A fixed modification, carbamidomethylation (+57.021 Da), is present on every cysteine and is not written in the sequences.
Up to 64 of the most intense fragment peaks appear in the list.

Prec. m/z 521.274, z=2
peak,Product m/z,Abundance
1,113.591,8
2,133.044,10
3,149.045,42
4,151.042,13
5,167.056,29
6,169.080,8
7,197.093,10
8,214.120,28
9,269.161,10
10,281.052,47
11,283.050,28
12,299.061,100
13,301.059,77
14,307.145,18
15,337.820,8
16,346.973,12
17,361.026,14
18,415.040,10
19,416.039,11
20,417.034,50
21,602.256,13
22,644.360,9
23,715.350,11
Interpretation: VNILSDMHL 90%
Chemical formula: C45H76N12O14S; Calculated mass: 1040.5325 Da; Intensity explained: 13%; From protein: RNA-binding protein FXR1 (FXR1, P51114); Location: 181-189; Precursor neutral mass: 1040.533 Da; Residues the ladder does not order: V1-N2, S5-M7, H8-L9
Ions assigned: 197.093 b2-NH3 | 214.120 b2 | 269.161 y2 | 602.256 y5 | 715.350 y6

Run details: The sample was obtained from Homo sapiens. Protease used: trypsin. Spectra were acquired on LTQ Orbitrap Elite. Fragment peaks have been charge-reduced to 1+ wherever their charge could be determined.